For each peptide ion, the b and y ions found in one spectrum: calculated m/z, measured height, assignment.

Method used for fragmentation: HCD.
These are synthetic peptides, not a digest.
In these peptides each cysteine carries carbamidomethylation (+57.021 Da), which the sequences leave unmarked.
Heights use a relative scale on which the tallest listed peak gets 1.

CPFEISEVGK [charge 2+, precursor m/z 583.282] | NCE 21
147.113 | 0.22 <y(1)>; 204.134 | 0.57 <y(2)>; 258.091 | 0.42 <b(2)>; 303.203 | 0.25 <y(3)>; 405.159 | 0.31 <b(3)>; 454.740 | 0.60 <y(8) 2+>;
503.266 | 0.72 <y(9) 2+>; 519.277 | 0.74 <y(5)>; 534.202 | 0.32 <b(4)>; 632.361 | 0.90 <y(6)>; 647.286 | 0.20 <b(5)>; 761.404 | 0.56 <y(7)>;
863.360 | 0.28 <b(7)>; 908.472 | 1.00 <y(8)>; 962.429 | 0.11 <b(8)>; 1005.525 | 0.09 <y(9)>; 1019.450 | 0.09 <b(9)>

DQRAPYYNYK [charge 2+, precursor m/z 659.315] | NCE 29
147.113 | 0.16 <y(1)>; 244.093 | 0.02 <b(2)>; 310.176 | 0.18 <y(2)>; 400.194 | 0.04 <b(3)>; 424.219 | 0.07 <y(3)>; 447.709 | 0.03 <b(7) 2+>;
471.231 | 0.04 <b(4)>; 504.730 | 0.05 <b(8) 2+>; 537.772 | 0.03 <y(8) 2+>; 586.262 | 0.04 <b(9) 2+>; 587.282 | 0.04 <y(4)>; 601.801 | 1.00 <y(9) 2+>;
731.347 | 0.11 <b(6)>; 750.346 | 0.02 <y(5)>; 847.398 | 0.06 <y(6)>; 894.410 | 0.18 <b(7)>; 918.436 | 0.04 <y(7)>; 1008.453 | 0.21 <b(8)>;
1074.537 | 0.01 <y(8)>; 1171.517 | 0.08 <b(9)>

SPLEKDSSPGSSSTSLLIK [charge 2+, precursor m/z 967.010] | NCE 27
147.113 | 0.14 <y(1)>; 185.092 | 0.08 <b(2)>; 260.197 | 0.18 <y(2)>; 298.176 | 0.11 <b(3)>; 373.281 | 0.13 <y(3)>; 427.219 | 0.39 <b(4)>;
486.365 | 0.05 <y(4)>; 555.314 | 0.21 <b(5)>; 573.397 | 0.07 <y(5)>; 670.341 | 0.38 <b(6)>; 753.904 | 0.37 <y(15) 2+>; 757.373 | 0.30 <b(7)>;
780.873 | 0.13 <b(16) 2+>; 818.425 | 0.24 <y(16) 2+>; 837.415 | 0.26 <b(17) 2+>; 844.405 | 0.63 <b(8)>; 874.967 | 0.26 <y(17) 2+>; 893.957 | 0.18 <b(18) 2+>;
923.494 | 0.20 <y(18) 2+>; 1085.511 | 0.07 <b(11)>; 1089.615 | 1.00 <y(11)>; 1176.647 | 0.23 <y(12)>; 1263.679 | 0.34 <y(13)>; 1378.706 | 0.56 <y(14)>;
1506.801 | 0.12 <y(15)>; 1560.739 | 0.10 <b(16)>; 1635.844 | 0.09 <y(16)>; 1673.823 | 0.13 <b(17)>

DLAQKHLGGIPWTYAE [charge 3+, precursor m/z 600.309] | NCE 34
148.060 | 1.00 <y(1)>; 219.098 | 0.88 <y(2)>; 229.118 | 0.27 <b(2)>; 300.155 | 0.10 <b(3)>; 382.161 | 0.09 <y(3)>; 403.730 | 0.02 <b(7) 2+>;
428.214 | 0.03 <b(4)>; 460.751 | 0.05 <b(9) 2+>; 483.209 | 0.02 <y(4)>; 517.293 | 0.22 <b(10) 2+>; 565.819 | 0.16 <b(11) 2+>; 658.859 | 0.10 <b(12) 2+>;
709.383 | 0.27 <b(13) 2+>; 766.341 | 0.02 <y(6)>; 790.915 | 0.04 <b(14) 2+>; 806.452 | 0.09 <b(7)>; 863.473 | 0.04 <b(8)>; 920.495 | 0.07 <b(9)>;
1033.579 | 0.61 <b(10)>

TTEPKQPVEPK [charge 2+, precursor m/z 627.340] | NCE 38
147.113 | 0.16 <y(1)>; 203.103 | 0.18 <b(2)>; 244.166 | 1.00 <y(2)>; 332.145 | 0.02 <b(3)>; 373.208 | 0.05 <y(3)>; 391.706 | 0.01 <b(7) 2+>;
413.245 | 0.03 <y(7) 2+>; 461.771 | 0.15 <y(8) 2+>; 472.277 | 0.02 <y(4)>; 557.293 | 0.02 <b(5)>; 569.329 | 0.43 <y(5)>; 576.817 | 0.01 <y(10) 2+>;
685.352 | 0.17 <b(6)>; 697.388 | 0.06 <y(6)>; 825.483 | 0.05 <y(7)>; 881.473 | 0.02 <b(8)>; 922.536 | 0.27 <y(8)>; 1010.515 | 0.04 <b(9)>;
1051.578 | 0.03 <y(9)>

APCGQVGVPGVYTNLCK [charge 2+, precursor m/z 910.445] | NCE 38
147.113 | 0.11 <y(1)>; 169.097 | 0.19 <b(2)>; 307.143 | 0.81 <y(2)>; 329.128 | 0.38 <b(3)>; 386.149 | 0.16 <b(4)>; 420.228 | 0.19 <y(3)>;
514.208 | 0.31 <b(5)>; 534.270 | 0.30 <y(4)>; 604.311 | 0.04 <y(11) 2+>; 613.276 | 0.11 <b(6)>; 635.318 | 0.35 <y(5)>; 746.385 | 0.05 <y(14) 2+>;
769.366 | 0.19 <b(8)>; 798.381 | 0.32 <y(6)>; 897.450 | 0.05 <y(7)>; 923.440 | 0.12 <b(10)>; 954.471 | 0.09 <y(8)>; 1022.509 | 0.06 <b(11)>;
1051.524 | 1.00 <y(9)>; 1150.593 | 0.05 <y(10)>; 1207.614 | 0.11 <y(11)>; 1306.682 | 0.04 <y(12)>

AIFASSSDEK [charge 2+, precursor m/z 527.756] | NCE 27
185.128 | 0.35 <b(2)>; 276.155 | 0.05 <y(2)>; 332.197 | 0.12 <b(3)>; 391.182 | 0.01 <y(3)>; 403.234 | 0.03 <b(4)>; 435.696 | 0.19 <y(8) 2+>;
478.214 | 0.03 <y(4)>; 492.238 | 0.02 <y(9) 2+>; 565.246 | 0.08 <y(5)>; 652.278 | 0.42 <y(6)>; 723.316 | 0.37 <y(7)>; 870.384 | 1.00 <y(8)>

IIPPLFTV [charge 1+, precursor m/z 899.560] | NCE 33
219.134 | 0.02 <y(2)>; 227.175 | 0.03 <b(2)>; 366.202 | 0.02 <y(3)>; 576.339 | 0.09 <y(5)>; 673.392 | 1.00 <y(6)>; 681.433 | 0.01 <b(6)>

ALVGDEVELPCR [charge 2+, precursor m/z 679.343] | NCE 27
175.119 | 0.06 <y(1)>; 185.128 | 0.68 <b(2)>; 284.197 | 0.16 <b(3)>; 335.150 | 0.03 <y(2)>; 341.218 | 0.04 <b(4)>; 432.202 | 0.85 <y(3)>;
456.245 | 0.06 <b(5)>; 545.286 | 0.37 <y(4)>; 585.288 | 0.10 <b(6)>; 587.282 | 0.24 <y(10) 2+>; 643.824 | 0.02 <y(11) 2+>; 674.329 | 0.72 <y(5)>;
684.356 | 0.06 <b(7)>; 773.397 | 0.38 <y(6)>; 813.399 | 0.09 <b(8)>; 902.440 | 0.23 <y(7)>; 926.483 | 0.07 <b(9)>; 1017.467 | 0.22 <y(8)>;
1074.488 | 1.00 <y(9)>; 1173.557 | 0.33 <y(10)>

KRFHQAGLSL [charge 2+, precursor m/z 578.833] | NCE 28
110.071 | 0.08 <Imm-H>; 132.102 | 0.06 <y(1)>; 219.134 | 0.29 <y(2)>; 285.203 | 0.05 <b(2)>; 349.198 | 0.04 <b(5) 2+>; 384.717 | 0.12 <b(6) 2+>;
389.239 | 0.03 <y(4)>; 413.228 | 0.25 <b(7) 2+>; 432.272 | 0.04 <b(3)>; 460.277 | 0.04 <y(5)>; 469.770 | 1.00 <b(8) 2+>; 513.286 | 0.69 <b(9) 2+>;
569.331 | 0.28 <b(4)>; 588.335 | 0.03 <y(6)>; 697.389 | 0.21 <b(5)>; 768.426 | 0.14 <b(6)>; 825.448 | 0.08 <b(7)>; 872.462 | 0.04 <y(8)>;
938.532 | 0.21 <b(8)>; 1028.564 | 0.05 <y(9)>

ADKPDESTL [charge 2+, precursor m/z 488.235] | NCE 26
132.102 | 0.96 <y(1)>; 187.071 | 0.15 <b(2)>; 233.150 | 0.56 <y(2)>; 315.166 | 0.05 <b(3)>; 320.182 | 0.06 <y(3)>; 328.648 | 0.04 <b(6) 2+>;
372.164 | 0.03 <b(7) 2+>; 412.219 | 0.02 <b(4)>; 422.688 | 0.03 <b(8) 2+>; 527.246 | 0.10 <b(5)>; 656.289 | 0.43 <b(6)>; 661.304 | 0.26 <y(6)>;
743.321 | 0.62 <b(7)>; 789.399 | 0.27 <y(7)>; 844.368 | 1.00 <b(8)>; 904.426 | 0.12 <y(8)>